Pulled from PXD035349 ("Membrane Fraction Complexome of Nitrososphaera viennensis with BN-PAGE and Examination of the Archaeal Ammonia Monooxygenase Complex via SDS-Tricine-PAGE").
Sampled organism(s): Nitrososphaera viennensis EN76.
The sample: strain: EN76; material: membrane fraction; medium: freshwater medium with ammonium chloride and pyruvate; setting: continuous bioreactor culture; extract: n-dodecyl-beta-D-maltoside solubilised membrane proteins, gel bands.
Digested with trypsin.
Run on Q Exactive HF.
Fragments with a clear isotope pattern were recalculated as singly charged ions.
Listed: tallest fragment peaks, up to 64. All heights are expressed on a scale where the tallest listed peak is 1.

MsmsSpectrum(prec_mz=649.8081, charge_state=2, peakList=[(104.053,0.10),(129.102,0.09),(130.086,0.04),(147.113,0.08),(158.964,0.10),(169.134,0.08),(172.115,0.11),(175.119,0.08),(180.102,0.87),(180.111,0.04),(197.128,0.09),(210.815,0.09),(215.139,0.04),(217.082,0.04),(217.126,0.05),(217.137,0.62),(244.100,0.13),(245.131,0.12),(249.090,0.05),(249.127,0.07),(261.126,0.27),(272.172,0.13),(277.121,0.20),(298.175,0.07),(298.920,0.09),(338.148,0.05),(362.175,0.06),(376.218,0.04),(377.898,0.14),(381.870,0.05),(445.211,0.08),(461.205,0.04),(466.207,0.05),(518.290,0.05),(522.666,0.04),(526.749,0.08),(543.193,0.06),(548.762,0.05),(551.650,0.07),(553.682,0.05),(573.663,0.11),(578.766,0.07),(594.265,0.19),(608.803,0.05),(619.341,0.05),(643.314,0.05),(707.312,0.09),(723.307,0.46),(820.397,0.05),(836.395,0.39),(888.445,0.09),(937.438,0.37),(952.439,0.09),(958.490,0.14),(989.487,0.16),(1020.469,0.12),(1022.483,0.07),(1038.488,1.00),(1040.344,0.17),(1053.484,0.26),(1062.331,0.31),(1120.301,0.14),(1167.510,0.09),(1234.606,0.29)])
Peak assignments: 175.119 is y1, 338.148 is y2, 466.207 is y3, 594.265 is y4, 723.307 is y5, 836.395 is y6, 937.438 is y7, 1038.488 is y8, 261.126 is b2, 362.175 is b3, 1020.469 is y8-H2O, 1167.510 is y9-H2O, 197.128 is b2-CH4SO, 298.175 is b3-CH4SO, 445.211 is b4-H2O, 104.053 is imm(M)
Shortlist: {"LM(ox)TTIEQQM(diox)R": "90%"}
Elemental formula: C51H91N15O20S2 | Calculated mass: 1297.6006 Da | Matched intensity: 37% | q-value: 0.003 | Protein: Putative iron/lead transporter (NVIE_013460, A0A060HJ83) | Position in protein: 290-299 | Species: Nitrososphaera viennensis | Measured neutral mass: 1297.602 Da